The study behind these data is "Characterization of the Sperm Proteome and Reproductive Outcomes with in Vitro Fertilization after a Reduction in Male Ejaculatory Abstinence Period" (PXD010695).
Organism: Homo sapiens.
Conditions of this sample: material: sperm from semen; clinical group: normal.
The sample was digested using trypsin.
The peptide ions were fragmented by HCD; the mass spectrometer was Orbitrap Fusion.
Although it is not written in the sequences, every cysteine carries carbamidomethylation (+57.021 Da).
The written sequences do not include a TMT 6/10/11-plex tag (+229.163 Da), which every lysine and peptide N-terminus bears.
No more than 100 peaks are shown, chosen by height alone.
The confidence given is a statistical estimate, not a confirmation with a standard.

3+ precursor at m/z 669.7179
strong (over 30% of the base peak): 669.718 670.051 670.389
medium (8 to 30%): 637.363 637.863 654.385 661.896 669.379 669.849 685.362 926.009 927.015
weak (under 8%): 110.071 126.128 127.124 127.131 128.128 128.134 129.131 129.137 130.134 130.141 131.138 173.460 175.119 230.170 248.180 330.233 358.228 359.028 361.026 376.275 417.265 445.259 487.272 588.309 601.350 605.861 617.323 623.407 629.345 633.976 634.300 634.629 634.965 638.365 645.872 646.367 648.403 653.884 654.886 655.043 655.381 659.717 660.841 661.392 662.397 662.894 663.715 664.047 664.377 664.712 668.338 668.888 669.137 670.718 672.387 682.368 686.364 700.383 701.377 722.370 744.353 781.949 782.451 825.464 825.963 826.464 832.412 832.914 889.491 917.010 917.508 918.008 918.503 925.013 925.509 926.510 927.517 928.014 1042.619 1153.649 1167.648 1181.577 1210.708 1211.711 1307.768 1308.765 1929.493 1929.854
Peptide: QSPSAPPAKPPSTQR
Probability: 99%
Modifications: only the fixed ones; Molecular formula: C82[13C]8H149N23[15N]2O26; Precursor error: +0.2 ppm; Bonds covered: 9 of 14; Protein match: A-kinase anchor protein 4 (AKAP4, Q5JQC9); Species: Homo sapiens; Neutral mass: 2006.132 Da
Explained peaks:
175.12	y1 +R
588.31	y5
685.36	y6 +P
1042.62	y7 +K
1210.71	y9 +PA
605.86	y9++
1307.77	y10 +P
654.39	y10++
781.95	y13++ +PSA
825.46	y14++ +S
358.23	b1 +Q
445.26	b2 +S
629.35	b4 +PS
700.38	b5 +A
661.90	b9++
917.01	b14++
645.87	y10-NH3++
682.37	b5-H2O
330.23	a1
417.27	a2
601.35	a4
672.39	a5
663.72	prec-H2O+++
664.05	prec-NH3+++
669.72	prec+++
623.41	internal PPAK
230.17	tag ion
126.13	reporter
127.12	reporter
127.13	reporter
128.13	reporter
128.13	reporter
129.13	reporter
129.14	reporter
130.13	reporter
130.14	reporter
131.14	reporter
654.89	y10++ iso1
662.40	b9++ iso1
662.89	b9++ iso2
664.38	prec-NH3+++ iso1
664.71	prec-NH3+++ iso2
670.05	prec+++ iso1
670.39	prec+++ iso2
670.72	prec+++ iso3
686.36	y6 iso1
782.45	y13++ iso1
825.96	y14++ iso1
826.46	y14++ iso2
917.51	b14++ iso1
918.01	b14++ iso2
918.50	b14++ iso3
1211.71	y9 iso1
1308.77	y10 iso1